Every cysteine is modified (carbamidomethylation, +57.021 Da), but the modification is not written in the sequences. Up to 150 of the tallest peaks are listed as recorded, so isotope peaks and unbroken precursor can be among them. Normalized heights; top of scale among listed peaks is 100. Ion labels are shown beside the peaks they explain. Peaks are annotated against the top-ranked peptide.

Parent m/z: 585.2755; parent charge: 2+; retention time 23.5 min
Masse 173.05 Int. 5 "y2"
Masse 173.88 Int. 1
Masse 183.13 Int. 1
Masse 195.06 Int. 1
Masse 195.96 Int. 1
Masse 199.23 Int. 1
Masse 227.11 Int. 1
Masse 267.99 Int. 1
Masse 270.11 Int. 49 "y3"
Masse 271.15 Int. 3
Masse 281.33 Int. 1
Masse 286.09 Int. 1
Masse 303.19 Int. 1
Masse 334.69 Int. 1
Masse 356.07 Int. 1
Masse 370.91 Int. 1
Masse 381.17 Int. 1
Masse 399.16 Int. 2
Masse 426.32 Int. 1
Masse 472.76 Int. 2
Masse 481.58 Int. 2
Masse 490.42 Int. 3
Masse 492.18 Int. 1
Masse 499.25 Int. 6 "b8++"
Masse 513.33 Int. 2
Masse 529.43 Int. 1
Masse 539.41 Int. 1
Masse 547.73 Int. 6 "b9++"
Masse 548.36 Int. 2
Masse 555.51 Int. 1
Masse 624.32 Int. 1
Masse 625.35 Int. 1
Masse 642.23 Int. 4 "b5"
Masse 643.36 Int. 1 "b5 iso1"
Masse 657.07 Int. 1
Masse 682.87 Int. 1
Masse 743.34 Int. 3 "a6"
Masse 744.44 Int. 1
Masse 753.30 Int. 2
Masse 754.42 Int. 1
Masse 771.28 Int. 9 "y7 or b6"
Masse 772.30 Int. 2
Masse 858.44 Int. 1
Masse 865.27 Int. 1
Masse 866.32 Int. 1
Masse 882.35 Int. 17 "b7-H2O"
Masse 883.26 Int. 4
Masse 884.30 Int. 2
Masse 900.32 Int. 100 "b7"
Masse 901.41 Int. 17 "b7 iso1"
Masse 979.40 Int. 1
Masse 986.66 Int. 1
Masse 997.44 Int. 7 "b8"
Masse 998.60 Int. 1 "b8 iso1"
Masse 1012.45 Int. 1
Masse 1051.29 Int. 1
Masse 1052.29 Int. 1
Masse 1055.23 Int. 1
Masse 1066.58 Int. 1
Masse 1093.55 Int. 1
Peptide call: ERLNEEEPPG
Certainty: 99%
Intensity explained: 84% | Cleavages seen: 4 of 9 | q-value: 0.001 | Protein match: E3 ubiquitin-protein ligase RNF26 (RNF26, Q9BY78) | Taxon: Homo sapiens | Neutral mass: 1168.536 Da | Specificity: one end was not made by the enzyme

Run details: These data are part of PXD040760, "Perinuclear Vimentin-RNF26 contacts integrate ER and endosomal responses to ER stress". Organism of origin: Homo sapiens. Sample details: material: gel band from GST pull-down; extract: in-gel tryptic digest of silver-stained SDS-PAGE band. Proteolysis: trypsin. The spectra come from LTQ FT Ultra, and fragmentation was by CID. Fragment tolerance: 0.5 m/z.